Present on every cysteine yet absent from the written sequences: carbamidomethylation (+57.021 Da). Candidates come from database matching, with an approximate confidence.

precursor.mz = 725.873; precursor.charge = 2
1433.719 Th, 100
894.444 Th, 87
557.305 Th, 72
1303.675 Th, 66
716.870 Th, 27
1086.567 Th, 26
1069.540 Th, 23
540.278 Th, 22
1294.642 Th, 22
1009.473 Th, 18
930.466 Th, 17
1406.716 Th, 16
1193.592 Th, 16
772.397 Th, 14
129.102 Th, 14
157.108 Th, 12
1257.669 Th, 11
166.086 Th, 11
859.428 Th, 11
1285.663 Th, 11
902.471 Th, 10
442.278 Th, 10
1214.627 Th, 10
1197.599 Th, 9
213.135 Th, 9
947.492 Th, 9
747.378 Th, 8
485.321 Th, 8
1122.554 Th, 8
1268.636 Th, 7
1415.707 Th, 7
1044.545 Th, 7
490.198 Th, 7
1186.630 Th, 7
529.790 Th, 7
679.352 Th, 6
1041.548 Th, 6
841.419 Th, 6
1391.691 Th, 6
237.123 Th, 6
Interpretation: RTALDSQSARQAF - 99%
Calculated mass: 1449.7324 Da
Matched intensity: 62%
Cleavages seen: 11 of 12
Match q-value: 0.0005
From protein: Large ribosomal subunit protein eL8 (rpl-7A, Q966C6)
Position in protein: 85-97
Organism: Caenorhabditis elegans
Explained peaks:
mz,ion
166.086,y(1)
237.123,y(2)
442.278,b(4)
540.278,b(5)-NH3
557.305,b(5)
679.352,y(6)
716.870,precursor-H2O 2+
772.397,b(7)
841.419,b(8)-H2O
859.428,b(8)
894.444,y(8)
902.471,a(9)
930.466,b(9)
1009.473,y(9)
1069.540,b(10)-NH3
1086.567,b(10)
1122.554,y(10)
1186.630,a(11)
1193.592,y(11)
1197.599,b(11)-NH3
1214.627,b(11)
1257.669,a(12)
1268.636,b(12)-NH3
1285.663,b(12)
1294.642,y(12)

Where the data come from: The analysed material came from Caenorhabditis elegans. Sample details: strain: syp-4::ha(ie29); gfp::cosa-1(meIs8); genotype: HA-tagged SYP-4, GFP-tagged COSA-1; material: meiotic nuclei from germline; time: young adult (48 hours after L1); medium: peptone-enriched nematode growth medium with E. coli OP50; treatment: bait: anti-HA antibody (SYP-4::HA); extract: anti-HA immunoprecipitation, in-gel digestion. The proteins underwent chymotrypsin digestion.